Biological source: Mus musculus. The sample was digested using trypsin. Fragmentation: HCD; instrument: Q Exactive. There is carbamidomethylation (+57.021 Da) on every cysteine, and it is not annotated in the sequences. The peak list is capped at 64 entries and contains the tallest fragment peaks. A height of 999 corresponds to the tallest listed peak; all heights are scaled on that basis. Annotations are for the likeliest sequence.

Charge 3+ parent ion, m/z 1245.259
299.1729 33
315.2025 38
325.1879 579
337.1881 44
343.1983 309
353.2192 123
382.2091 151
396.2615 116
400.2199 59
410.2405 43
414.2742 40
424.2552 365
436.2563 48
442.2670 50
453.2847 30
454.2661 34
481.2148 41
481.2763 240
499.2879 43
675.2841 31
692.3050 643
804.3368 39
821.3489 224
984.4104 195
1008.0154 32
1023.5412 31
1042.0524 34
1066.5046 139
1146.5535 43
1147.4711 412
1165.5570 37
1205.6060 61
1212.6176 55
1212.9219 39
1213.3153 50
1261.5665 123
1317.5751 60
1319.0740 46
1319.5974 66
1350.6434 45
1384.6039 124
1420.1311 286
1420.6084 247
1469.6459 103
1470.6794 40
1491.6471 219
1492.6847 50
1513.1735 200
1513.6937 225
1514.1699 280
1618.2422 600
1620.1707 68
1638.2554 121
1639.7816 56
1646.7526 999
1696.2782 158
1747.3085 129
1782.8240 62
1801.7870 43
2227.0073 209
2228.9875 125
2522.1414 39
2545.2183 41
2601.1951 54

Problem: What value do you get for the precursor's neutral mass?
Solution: 3732.755 Da, i.e. (m/z − 1.00728) × 3.

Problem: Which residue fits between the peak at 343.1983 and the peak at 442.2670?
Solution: A residue mass of 99.0684, that of valine (V), matches the observed gap of 99.0687.

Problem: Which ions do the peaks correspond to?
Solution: 481.21 (y4) | 692.31 (y6) | 821.35 (y7) | 984.41 (y8) | 1147.47 (y9) | 1317.58 (y11) | 1491.65 (y13) | 1801.79 (y15) | 2227.01 (y19) | 2522.14 (y22) | 1261.57 (y22^2+) | 1319.07 (y23^2+) | 1384.60 (y24^2+) | 1420.13 (y25^2+) | 1469.65 (y26^2+) | 1513.17 (y27^2+) | 1618.24 (y29^2+) | 1646.75 (y30^2+) | 1696.28 (y31^2+) | 343.20 (b4) | 442.27 (b5) | 499.29 (b6) | 1212.62 (b13) | 675.28 (y6-17) | 1638.26 (y30-17^2+) | 325.19 (b4-18) | 424.26 (b5-18) | 481.28 (b6-18) | 315.20 (a4) | 414.27 (a5)

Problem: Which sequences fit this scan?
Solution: AVATVGPISVAMDASHPSLQFYSSGIYYEPNCSSK (0.99)

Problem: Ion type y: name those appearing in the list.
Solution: y4, y6, y7, y8, y9, y11, y13, y15, y19, y22, y23, y24, y25, y26, y27, y29, y30 and y31.

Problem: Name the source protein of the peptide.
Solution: Procathepsin L (Ctsl, P06797), residues 238 to 272.

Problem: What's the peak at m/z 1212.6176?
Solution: The signal at m/z 1212.6176 is annotated b13: the first 13 residues (AVATVGPISVAMD), charge 1+.